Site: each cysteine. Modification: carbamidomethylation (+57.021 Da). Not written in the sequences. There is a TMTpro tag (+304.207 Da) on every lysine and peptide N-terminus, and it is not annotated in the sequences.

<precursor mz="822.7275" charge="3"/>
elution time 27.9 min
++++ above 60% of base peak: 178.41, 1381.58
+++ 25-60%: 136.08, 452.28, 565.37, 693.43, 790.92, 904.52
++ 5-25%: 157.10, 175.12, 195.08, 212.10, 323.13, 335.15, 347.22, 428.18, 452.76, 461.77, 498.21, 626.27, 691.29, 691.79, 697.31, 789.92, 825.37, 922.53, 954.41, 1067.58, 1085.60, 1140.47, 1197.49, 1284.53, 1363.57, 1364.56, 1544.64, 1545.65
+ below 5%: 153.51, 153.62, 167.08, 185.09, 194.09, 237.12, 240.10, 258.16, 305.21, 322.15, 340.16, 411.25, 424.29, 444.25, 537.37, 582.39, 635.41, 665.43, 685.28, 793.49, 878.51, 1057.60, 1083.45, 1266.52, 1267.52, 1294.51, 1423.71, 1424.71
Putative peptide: FIQQTYPSGGEEQAQYCR
How sure: high
Other contenders: n/a
Modifications: only the fixed ones
Precursor mass error: +0.0 ppm
Share of listed intensity explained: 72%
Bond coverage: 16 of 17
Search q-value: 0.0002
Assigned peaks: y1 at 175.12, y2 at 335.15, y3 at 498.21, y4 at 626.27, y5 at 697.31, y6 at 825.37, y7 at 954.41, y8 at 1083.45, y9 at 1140.47, y10 at 1197.49, y11 at 1284.53, y12 at 1381.58, y12(2+) at 691.29, y13 at 1544.64, b1 at 452.28, b2 at 565.37, b3 at 693.43, b5 at 922.53, b6 at 1085.60, y11-H2O at 1266.52, y12-H2O at 1363.57, y12-NH3 at 1364.56, b5-H2O at 904.52, b6-H2O at 1067.58, a1 at 424.29, a2 at 537.37, a3 at 665.43, a6 at 1057.60, int. PS-CO at 157.10, int. PS-H2O at 167.08, int. PS at 185.09, int. PSGGE at 428.18, imm. Y at 136.08, whole tag at 305.21, y12(2+) 13C at 691.79, y11-H2O 13C at 1267.52, y13 13C at 1545.65

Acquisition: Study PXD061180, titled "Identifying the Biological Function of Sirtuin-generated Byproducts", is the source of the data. organism=Homo sapiens. Conditions of this sample: strain: HCT116; material: cell lysate; extract: soluble fraction after 48-58 °C heat gradient; multiplexed treatments: water control, O-acetyl-ADP-ribose, ADP-ribose, nicotinamide, NAD, AMP (1 mM each). The sample was digested using trypsin. The measurements used Orbitrap Fusion Lumos as the mass spectrometer and HCD for fragmentation.